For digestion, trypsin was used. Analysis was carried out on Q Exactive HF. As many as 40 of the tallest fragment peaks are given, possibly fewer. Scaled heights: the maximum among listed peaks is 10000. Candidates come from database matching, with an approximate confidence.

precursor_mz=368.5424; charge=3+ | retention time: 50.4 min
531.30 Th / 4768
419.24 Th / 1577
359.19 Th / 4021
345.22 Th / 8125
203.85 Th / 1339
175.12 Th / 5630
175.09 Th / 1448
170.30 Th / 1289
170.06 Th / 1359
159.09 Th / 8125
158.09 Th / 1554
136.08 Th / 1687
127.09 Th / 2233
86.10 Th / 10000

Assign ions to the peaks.
imm(L/I): 86.10
y1-NH3: 158.09
imm(W): 159.09
y1: 175.12
y3: 345.22
b3: 359.19
y4: 531.30

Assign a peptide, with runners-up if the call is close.
RMALTWGIR (0.99)

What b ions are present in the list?
b3.